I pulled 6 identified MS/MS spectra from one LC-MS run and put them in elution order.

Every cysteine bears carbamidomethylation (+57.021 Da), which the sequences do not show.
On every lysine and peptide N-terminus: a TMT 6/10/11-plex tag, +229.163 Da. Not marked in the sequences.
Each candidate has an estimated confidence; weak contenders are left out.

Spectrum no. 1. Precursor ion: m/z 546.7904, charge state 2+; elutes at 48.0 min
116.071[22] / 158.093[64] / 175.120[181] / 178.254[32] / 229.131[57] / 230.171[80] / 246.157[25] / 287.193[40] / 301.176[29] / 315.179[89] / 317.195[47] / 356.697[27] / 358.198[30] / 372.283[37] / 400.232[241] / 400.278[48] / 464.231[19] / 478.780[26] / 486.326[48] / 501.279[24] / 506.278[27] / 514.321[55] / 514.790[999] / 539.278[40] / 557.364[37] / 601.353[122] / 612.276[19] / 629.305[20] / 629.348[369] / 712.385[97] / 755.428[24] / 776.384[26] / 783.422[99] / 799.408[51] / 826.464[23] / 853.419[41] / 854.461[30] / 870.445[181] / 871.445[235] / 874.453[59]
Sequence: GLNDM[+15.9949]AAR
Estimated probability: 0.99
From protein: FAD-dependent pyridine nucleotide-disulphide oxidoreductase (Dhaf_4566, B8FWR9)
Species: Desulfitobacterium hafniense
Annotated peaks:
116.071[22] n/a / 158.093[64] y1-NH3+ / 175.120[181] y1+ / 178.254[32] n/a / 229.131[57] y2-NH3+ / 230.171[80] cleaved tag / 246.157[25] y2+ / 287.193[40] b1+ / 301.176[29] n/a / 315.179[89] n/a / 317.195[47] y3+ / 356.697[27] n/a / 358.198[30] n/a / 372.283[37] a2+ / 400.232[241] y4-CH4SO+ / 400.278[48] b2+ / 464.231[19] y4+ / 478.780[26] n/a / 486.326[48] a3+ / 501.279[24] n/a / 506.278[27] n/a / 514.321[55] b3+ / 514.790[999] precursor-CH4SO++ / 539.278[40] n/a / 557.364[37] n/a / 601.353[122] a4+ / 612.276[19] n/a / 629.305[20] y6-CH4SO+ / 629.348[369] b4+ / 712.385[97] b5-CH4SO+ / 755.428[24] n/a / 776.384[26] b5+ / 783.422[99] b6-CH4SO+ / 799.408[51] n/a / 826.464[23] n/a / 853.419[41] n/a / 854.461[30] b7-CH4SO+ / 870.445[181] n/a / 871.445[235] n/a / 874.453[59] n/a

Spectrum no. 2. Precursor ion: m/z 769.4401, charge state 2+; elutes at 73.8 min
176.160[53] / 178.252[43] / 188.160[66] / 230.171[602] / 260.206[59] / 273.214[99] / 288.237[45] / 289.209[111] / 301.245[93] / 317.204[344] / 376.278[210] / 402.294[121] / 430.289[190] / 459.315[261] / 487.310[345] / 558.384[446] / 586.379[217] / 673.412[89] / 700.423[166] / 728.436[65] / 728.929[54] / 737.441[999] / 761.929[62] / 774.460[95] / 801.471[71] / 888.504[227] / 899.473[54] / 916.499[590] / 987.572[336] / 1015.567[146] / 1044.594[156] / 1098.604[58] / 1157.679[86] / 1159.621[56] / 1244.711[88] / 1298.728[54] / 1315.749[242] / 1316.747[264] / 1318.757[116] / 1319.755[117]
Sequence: SLGVNTDVM[+15.9949]K
Estimated probability: 0.99
From protein: Inner-membrane translocator (Dhaf_2829, B8FXD4)
Species: Desulfitobacterium hafniense
Annotated peaks:
176.160[53] n/a / 178.252[43] n/a / 188.160[66] n/a / 230.171[602] cleaved tag / 260.206[59] n/a / 273.214[99] n/a / 288.237[45] n/a / 289.209[111] a1+ / 301.245[93] n/a / 317.204[344] b1+ / 376.278[210] y1+ / 402.294[121] a2+ / 430.289[190] b2+ / 459.315[261] a3+ / 487.310[345] b3+ / 558.384[446] a4+ / 586.379[217] b4+ / 673.412[89] y4-CH4SO+ / 700.423[166] b5+ / 728.436[65] n/a / 728.929[54] n/a / 737.441[999] precursor-CH4SO++ / 761.929[62] n/a / 774.460[95] y5-CH4SO+ / 801.471[71] b6+ / 888.504[227] a7+ / 899.473[54] b7-NH3+ / 916.499[590] b7+ / 987.572[336] a8+ / 1015.567[146] b8+ / 1044.594[156] y8-CH4SO+ / 1098.604[58] b9-CH4SO+ / 1157.679[86] y9-CH4SO+ / 1159.621[56] n/a / 1244.711[88] n/a / 1298.728[54] n/a / 1315.749[242] n/a / 1316.747[264] n/a / 1318.757[116] n/a / 1319.755[117] n/a

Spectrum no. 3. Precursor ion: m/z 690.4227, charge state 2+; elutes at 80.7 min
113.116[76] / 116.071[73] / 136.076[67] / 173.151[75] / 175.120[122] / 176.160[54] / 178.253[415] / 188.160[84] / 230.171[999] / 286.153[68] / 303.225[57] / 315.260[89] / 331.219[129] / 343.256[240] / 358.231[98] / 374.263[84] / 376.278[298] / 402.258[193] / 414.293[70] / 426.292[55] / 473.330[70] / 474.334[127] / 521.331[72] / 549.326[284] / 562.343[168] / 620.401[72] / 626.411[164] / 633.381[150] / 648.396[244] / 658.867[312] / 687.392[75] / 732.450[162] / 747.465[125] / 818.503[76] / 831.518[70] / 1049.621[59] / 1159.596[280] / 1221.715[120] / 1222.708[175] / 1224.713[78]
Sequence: TAFVVAGEK
Estimated probability: 0.99
From protein: DNA ligase (ligA, B8FP44)
Species: Desulfitobacterium hafniense
Annotated peaks:
113.116[76] n/a / 116.071[73] n/a / 136.076[67] n/a / 173.151[75] n/a / 175.120[122] n/a / 176.160[54] n/a / 178.253[415] n/a / 188.160[84] n/a / 230.171[999] cleaved tag / 286.153[68] n/a / 303.225[57] a1+ / 315.260[89] n/a / 331.219[129] b1+ / 343.256[240] n/a / 358.231[98] n/a / 374.263[84] a2+ / 376.278[298] y1+ / 402.258[193] b2+ / 414.293[70] n/a / 426.292[55] n/a / 473.330[70] n/a / 474.334[127] n/a / 521.331[72] a3+ / 549.326[284] b3+ / 562.343[168] y3+ / 620.401[72] a4+ / 626.411[164] n/a / 633.381[150] y4+ / 648.396[244] b4+ / 658.867[312] n/a / 687.392[75] n/a / 732.450[162] y5+ / 747.465[125] b5+ / 818.503[76] b6+ / 831.518[70] y6+ / 1049.621[59] y8+ / 1159.596[280] n/a / 1221.715[120] n/a / 1222.708[175] n/a / 1224.713[78] n/a

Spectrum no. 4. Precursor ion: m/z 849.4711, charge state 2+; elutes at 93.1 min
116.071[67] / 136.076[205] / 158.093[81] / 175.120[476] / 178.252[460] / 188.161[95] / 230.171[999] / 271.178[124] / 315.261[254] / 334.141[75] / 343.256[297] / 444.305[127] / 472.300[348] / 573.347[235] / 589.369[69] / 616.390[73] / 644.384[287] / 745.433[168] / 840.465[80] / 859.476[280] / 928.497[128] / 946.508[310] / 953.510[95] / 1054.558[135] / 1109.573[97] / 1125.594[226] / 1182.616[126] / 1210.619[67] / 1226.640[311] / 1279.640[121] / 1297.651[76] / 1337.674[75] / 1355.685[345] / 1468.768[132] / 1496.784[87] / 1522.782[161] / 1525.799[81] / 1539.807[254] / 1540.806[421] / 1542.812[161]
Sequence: LETATNSYTSLLR
Estimated probability: 0.99
From protein: Nucleotidyl transferase AbiEii/AbiGii toxin family protein (Dhaf_4654, B8FXQ0)
Species: Desulfitobacterium hafniense
Annotated peaks:
116.071[67] n/a / 136.076[205] imm. Y / 158.093[81] y1-NH3+ / 175.120[476] y1+ / 178.252[460] n/a / 188.161[95] n/a / 230.171[999] cleaved tag / 271.178[124] y2-NH3+ / 315.261[254] a1+ / 334.141[75] n/a / 343.256[297] b1+ / 444.305[127] a2+ / 472.300[348] b2+ / 573.347[235] b3+ / 589.369[69] y5+ / 616.390[73] a4+ / 644.384[287] b4+ / 745.433[168] b5+ / 840.465[80] precursor-H2O++ / 859.476[280] b6+ / 928.497[128] b7-H2O+ / 946.508[310] b7+ / 953.510[95] y8+ / 1054.558[135] y9+ / 1109.573[97] b8+ / 1125.594[226] y10+ / 1182.616[126] n/a / 1210.619[67] b9+ / 1226.640[311] y11+ / 1279.640[121] b10-H2O+ / 1297.651[76] b10+ / 1337.674[75] y12-H2O+ / 1355.685[345] y12+ / 1468.768[132] n/a / 1496.784[87] n/a / 1522.782[161] n/a / 1525.799[81] n/a / 1539.807[254] n/a / 1540.806[421] n/a / 1542.812[161] n/a

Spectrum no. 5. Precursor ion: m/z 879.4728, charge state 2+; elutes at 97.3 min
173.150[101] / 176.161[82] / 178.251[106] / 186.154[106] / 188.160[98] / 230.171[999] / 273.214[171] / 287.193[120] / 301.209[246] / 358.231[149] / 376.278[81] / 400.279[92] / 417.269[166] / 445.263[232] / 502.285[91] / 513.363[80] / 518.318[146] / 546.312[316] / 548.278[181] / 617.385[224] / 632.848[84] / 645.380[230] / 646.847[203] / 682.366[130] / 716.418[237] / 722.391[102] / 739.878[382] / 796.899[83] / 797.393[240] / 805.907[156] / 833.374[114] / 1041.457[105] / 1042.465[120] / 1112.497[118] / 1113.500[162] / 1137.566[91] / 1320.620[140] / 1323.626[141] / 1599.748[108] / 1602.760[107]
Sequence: GLLGTSYDCWK
Estimated probability: 0.90
From protein: Ig domain protein group 2 domain protein (Dhaf_1849, B8FQK0)
Species: Desulfitobacterium hafniense
Annotated peaks:
173.150[101] n/a / 176.161[82] n/a / 178.251[106] n/a / 186.154[106] n/a / 188.160[98] n/a / 230.171[999] cleaved tag / 273.214[171] n/a / 287.193[120] b1+ / 301.209[246] n/a / 358.231[149] n/a / 376.278[81] y1+ / 400.279[92] b2+ / 417.269[166] n/a / 445.263[232] n/a / 502.285[91] n/a / 513.363[80] b3+ / 518.318[146] n/a / 546.312[316] n/a / 548.278[181] n/a / 617.385[224] n/a / 632.848[84] n/a / 645.380[230] n/a / 646.847[203] n/a / 682.366[130] n/a / 716.418[237] n/a / 722.391[102] y3+ / 739.878[382] n/a / 796.899[83] n/a / 797.393[240] n/a / 805.907[156] n/a / 833.374[114] n/a / 1041.457[105] n/a / 1042.465[120] n/a / 1112.497[118] n/a / 1113.500[162] n/a / 1137.566[91] n/a / 1320.620[140] n/a / 1323.626[141] n/a / 1599.748[108] n/a / 1602.760[107] n/a

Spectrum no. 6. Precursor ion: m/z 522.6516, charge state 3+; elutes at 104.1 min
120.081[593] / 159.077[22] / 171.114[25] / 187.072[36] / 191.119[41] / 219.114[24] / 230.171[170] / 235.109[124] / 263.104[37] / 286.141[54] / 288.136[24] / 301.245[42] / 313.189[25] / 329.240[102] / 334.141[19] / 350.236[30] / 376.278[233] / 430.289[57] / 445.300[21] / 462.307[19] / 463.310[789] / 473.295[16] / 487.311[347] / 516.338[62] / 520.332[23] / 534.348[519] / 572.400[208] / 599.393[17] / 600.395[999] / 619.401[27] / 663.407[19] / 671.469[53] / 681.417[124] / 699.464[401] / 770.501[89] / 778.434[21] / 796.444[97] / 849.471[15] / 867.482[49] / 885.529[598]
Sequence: VTGLVADFASK
Estimated probability: 0.99
From protein: Acetolactate synthase (Dhaf_3617, B8FQU7)
Species: Desulfitobacterium hafniense
Annotated peaks:
120.081[593] imm. F / 159.077[22] internal-TG / 171.114[25] internal-GL / 187.072[36] internal-AD / 191.119[41] internal-FA-CO / 219.114[24] internal-FA / 230.171[170] cleaved tag / 235.109[124] internal-DF-CO / 263.104[37] internal-DF / 286.141[54] internal-VAD / 288.136[24] n/a / 301.245[42] a1+ / 313.189[25] n/a / 329.240[102] b1+ / 334.141[19] internal-ADF / 350.236[30] n/a / 376.278[233] y1+ / 430.289[57] b2+ / 445.300[21] y2-H2O+ / 462.307[19] n/a / 463.310[789] y2+ / 473.295[16] n/a / 487.311[347] b3+ / 516.338[62] y3-H2O+ / 520.332[23] n/a / 534.348[519] y3+ / 572.400[208] a4+ / 599.393[17] n/a / 600.395[999] b4+ / 619.401[27] n/a / 663.407[19] y4-H2O+ / 671.469[53] a5+ / 681.417[124] y4+ / 699.464[401] b5+ / 770.501[89] b6+ / 778.434[21] y5-H2O+ / 796.444[97] y5+ / 849.471[15] y6-H2O+ / 867.482[49] y6+ / 885.529[598] b7+

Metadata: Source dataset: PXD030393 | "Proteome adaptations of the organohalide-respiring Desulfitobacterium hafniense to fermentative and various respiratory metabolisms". The analysed material came from Desulfitobacterium hafniense DCB-2. Recorded for this sample: strain: DCB-2; material: cells; extract: OFF-Gel peptide fraction; fraction: 06. Digestion enzyme: trypsin. MS instrument: Orbitrap Fusion Lumos | fragmentation: HCD.